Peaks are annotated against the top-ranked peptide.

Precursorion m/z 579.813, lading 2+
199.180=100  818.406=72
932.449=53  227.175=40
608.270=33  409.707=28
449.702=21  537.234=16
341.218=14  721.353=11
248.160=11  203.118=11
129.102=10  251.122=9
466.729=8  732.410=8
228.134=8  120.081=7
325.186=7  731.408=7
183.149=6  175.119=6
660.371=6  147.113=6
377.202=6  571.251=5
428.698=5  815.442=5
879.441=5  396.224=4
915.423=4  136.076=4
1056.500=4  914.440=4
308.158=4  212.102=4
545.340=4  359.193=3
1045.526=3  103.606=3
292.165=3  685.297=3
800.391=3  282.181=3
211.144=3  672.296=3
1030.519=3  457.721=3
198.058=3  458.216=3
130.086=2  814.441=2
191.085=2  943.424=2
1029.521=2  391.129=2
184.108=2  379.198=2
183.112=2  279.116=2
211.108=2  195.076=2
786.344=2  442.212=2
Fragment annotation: 147.113 y(1) | 248.160 y(2) | 377.202 y(3) | 537.234 y(4) | 608.270 y(5) | 721.353 y(6) | 818.406 y(7) | 409.707 y(7)++ | 932.449 y(8) | 466.729 y(8)++ | 1045.526 y(9) | 227.175 b(2) | 341.218 b(3) | 129.102 y(1)-H2O | 130.086 y(1)-NH3 | 359.193 y(3)-H2O | 800.391 y(7)-H2O | 914.440 y(8)-H2O | 915.423 y(8)-NH3 | 457.721 y(8)-H2O++ | 458.216 y(8)-NH3++ | 199.180 a(2) | 183.149 PI-CO internal | 184.108 NP-CO internal | 211.144 PI internal | 212.102 NP internal | 228.134 IN internal | 282.181 PIA internal | 325.186 INP internal | 391.129 C[+57.0215]ET internal | 396.224 NPIA internal | 442.212 PIAC[+57.0215] internal | 571.251 PIAC[+57.0215]E internal | 672.296 PIAC[+57.0215]ET internal
Suggested sequence: LINPIAC[+57.0215]ETK
How sure: 99%
Modifications: carbamidomethylation on C7
Calculated monoisotopic mass: 1157.6114 Da
Share of listed intensity explained: 77%
Bonds covered: 9 of 9
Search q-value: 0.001
Measured neutral mass: 1157.611 Da
Peptide ends: one end was not made by the enzyme
Order not shown by the fragments: none

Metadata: Source species: Marchantia polymorpha. Conditions of this sample: run type: fraction series; material: thallus with rhizoids; pooled conditions: Tak-1, Tak-2, Mpfer-1, Mpmri-1; extract: strong cation exchange fractionation; fraction: SCX fraction 5. Proteins were subjected to digestion with trypsin. Setup: Q Exactive Plus, HCD.